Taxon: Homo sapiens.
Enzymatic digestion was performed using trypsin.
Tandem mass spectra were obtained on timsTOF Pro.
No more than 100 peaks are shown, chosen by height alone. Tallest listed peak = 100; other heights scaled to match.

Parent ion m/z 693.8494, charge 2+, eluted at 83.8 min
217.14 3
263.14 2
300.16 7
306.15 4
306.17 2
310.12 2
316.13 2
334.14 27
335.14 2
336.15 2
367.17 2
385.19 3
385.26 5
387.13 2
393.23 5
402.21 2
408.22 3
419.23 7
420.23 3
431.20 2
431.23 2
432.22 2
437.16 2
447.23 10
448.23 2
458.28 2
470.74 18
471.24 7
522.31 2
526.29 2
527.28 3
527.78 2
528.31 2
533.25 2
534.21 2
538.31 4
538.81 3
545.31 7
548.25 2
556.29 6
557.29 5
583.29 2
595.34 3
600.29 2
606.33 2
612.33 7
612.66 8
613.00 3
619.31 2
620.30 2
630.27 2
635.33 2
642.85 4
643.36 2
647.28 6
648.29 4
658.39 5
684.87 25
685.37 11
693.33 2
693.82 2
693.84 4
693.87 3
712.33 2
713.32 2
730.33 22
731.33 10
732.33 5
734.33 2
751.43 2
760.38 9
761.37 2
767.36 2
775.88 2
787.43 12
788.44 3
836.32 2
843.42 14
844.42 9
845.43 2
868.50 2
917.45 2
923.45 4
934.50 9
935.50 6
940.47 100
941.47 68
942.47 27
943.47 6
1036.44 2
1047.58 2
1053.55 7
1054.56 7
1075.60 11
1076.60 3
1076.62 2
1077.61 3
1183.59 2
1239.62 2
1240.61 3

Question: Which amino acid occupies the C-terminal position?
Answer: That is arginine (R).

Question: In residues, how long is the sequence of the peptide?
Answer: Length: 11 residues.

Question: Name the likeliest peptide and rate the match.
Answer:
* FGELPLC[Propionamide]YFAR [99%]

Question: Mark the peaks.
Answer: 300.16 = GEL internal, 306.15 = a3+, 316.13 = b3-H2O+, 334.14 = b3+, 335.14 = b3+ isotope, 385.19 = PLC[Propionamide] internal, 393.23 = y3+, 447.23 = b4+, 448.23 = b4+ isotope, 470.74 = y7++, 471.24 = y7++ isotope, 527.28 = y8++, 527.78 = y8++ isotope, 548.25 = PLC[Propionamide]Y internal, 556.29 = y4+, 583.29 = y9-NH3++, 730.33 = y5+, 731.33 = y5+ isotope, 732.33 = y5+ 2nd isotope, 843.42 = y6+, 844.42 = y6+ isotope, 845.43 = y6+ 2nd isotope, 940.47 = y7+, 941.47 = y7+ isotope, 942.47 = y7+ 2nd isotope, 943.47 = y7+ 3rd isotope, 1053.55 = y8+, 1054.56 = y8+ isotope, 1239.62 = y10+

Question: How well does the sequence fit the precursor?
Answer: We calculate m/z 693.8474, so the error is +2.9 ppm.

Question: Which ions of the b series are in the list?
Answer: b3 and b4.

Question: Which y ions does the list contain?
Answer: y3, y4, y5, y6, y7, y8 and y10.

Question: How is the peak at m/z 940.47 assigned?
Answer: The peak at m/z 940.47 belongs to y7+, i.e. the last 7 residues (PLCYFAR), charge 1+.